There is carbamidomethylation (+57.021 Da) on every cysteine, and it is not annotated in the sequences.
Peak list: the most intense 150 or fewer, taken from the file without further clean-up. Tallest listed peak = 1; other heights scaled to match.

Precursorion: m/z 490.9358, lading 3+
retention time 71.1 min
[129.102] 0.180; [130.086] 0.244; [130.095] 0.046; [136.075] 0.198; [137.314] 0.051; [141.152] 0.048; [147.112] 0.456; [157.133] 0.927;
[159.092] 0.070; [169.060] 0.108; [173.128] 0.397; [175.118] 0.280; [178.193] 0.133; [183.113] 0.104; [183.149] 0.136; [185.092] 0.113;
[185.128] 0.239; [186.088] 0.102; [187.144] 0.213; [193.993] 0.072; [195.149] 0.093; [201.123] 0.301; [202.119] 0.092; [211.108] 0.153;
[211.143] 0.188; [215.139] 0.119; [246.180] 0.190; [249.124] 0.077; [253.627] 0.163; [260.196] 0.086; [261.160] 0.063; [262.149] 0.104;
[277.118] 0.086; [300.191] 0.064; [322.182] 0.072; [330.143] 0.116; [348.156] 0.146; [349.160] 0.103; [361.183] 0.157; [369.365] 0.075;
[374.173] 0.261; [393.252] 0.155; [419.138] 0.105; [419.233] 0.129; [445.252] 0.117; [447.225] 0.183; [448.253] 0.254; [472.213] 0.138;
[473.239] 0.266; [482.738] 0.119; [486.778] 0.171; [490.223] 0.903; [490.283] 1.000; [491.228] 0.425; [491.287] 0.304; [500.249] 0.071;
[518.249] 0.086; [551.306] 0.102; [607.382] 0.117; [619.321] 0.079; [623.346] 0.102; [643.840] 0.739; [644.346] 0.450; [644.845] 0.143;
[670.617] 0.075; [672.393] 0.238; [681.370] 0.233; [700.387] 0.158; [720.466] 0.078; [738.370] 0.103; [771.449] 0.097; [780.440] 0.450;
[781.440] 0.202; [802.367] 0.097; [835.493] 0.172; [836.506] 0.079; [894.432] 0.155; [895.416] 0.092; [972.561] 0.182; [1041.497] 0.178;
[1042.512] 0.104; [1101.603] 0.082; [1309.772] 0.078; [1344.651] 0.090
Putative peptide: ALGQEHDITLFVK (confidence 99%)
PTMs: none | Elemental formula: C67H107N17O20 | Matched intensity: 30% | Bond coverage: 10 of 12 | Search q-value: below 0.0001 | Protein: Chloride intracellular channel protein 6 (CLIC6, Q96NY7) | Residues: 446-458 | Organism: Homo sapiens | Precursor neutral mass: 1469.786 Da | Order not shown by the fragments: G3-Q4, T9-L10
Peak assignments: 129.102 is y1-H2O, 130.086 is y1-NH3, 147.112 is y1, 157.133 is a2, 185.128 is b2, 246.180 is y2, 393.252 is y3, 486.778 is y8++, 551.306 is y9++, 607.382 is y5, 643.840 is y11++, 644.346 is y11++ isotope, 644.845 is y11++ 2nd isotope, 700.387 is y12++, 720.466 is y6, 835.493 is y7, 972.561 is y8, 1101.603 is y9

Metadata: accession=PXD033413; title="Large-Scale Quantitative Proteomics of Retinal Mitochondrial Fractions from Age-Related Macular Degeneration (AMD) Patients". Source species: Homo sapiens. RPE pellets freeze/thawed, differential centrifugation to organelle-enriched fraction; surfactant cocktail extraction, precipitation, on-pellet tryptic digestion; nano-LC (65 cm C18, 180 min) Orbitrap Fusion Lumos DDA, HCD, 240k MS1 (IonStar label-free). Experimental condition: material: retinal pigment epithelium, organelle-enriched fraction; clinical group: no AMD (Minnesota Grading System stage 1). Enzyme: trypsin. What were the spectra measured on? Orbitrap Fusion Lumos.